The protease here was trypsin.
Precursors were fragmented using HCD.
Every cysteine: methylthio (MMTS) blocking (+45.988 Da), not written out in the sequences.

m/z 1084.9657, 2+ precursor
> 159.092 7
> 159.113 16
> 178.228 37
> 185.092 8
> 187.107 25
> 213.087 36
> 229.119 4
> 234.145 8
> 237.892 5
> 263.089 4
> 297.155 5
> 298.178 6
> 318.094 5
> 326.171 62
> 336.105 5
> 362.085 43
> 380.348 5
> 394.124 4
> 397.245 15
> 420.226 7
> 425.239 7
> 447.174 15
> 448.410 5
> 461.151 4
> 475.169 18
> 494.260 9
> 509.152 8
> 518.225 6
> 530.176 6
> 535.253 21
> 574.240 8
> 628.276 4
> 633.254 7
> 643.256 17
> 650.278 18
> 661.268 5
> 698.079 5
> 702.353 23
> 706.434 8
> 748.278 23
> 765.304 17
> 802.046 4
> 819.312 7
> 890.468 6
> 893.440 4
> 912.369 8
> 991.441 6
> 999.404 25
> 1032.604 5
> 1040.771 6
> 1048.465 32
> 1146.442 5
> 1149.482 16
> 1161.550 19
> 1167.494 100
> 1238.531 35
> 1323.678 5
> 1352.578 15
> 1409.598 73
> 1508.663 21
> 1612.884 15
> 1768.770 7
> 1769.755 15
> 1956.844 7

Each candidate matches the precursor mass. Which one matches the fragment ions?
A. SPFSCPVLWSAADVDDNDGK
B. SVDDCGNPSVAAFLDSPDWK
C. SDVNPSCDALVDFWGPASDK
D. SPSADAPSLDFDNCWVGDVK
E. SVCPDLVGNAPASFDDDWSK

E
b and y ions matched to peaks: 1 for A, 1 for B, 1 for C, 1 for D and 15 for E.

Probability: 0.99
Peaks accounted for:
| m/z | ion |
|---|---|
| 159.092 | immonium W |
| 159.113 | a2 |
| 185.092 | internal PD-CO |
| 187.107 | b2 |
| 213.087 | internal PD |
| 229.119 | internal DL |
| 234.145 | y2 |
| 318.094 | b3-H2O |
| 326.171 | internal PDL |
| 336.105 | b3 |
| 362.085 | internal CPD |
| 420.226 | y3 |
| 425.239 | internal PDLV |
| 461.151 | internal VCPD |
| 475.169 | internal CPDL |
| 518.225 | y4-NH3 |
| 530.176 | b5-H2O |
| 535.253 | y4 |
| 633.254 | y5-NH3 |
| 643.256 | b6-H2O |
| 650.278 | y5 |
| 661.268 | b6 |
| 748.278 | y6-NH3 |
| 765.304 | y6 |
| 912.369 | y7 |
| 999.404 | y8 |
| 1149.482 | y10-H2O |
| 1167.494 | y10 |
| 1238.531 | y11 |
| 1352.578 | y12 |
| 1409.598 | y13 |
| 1508.663 | y14 |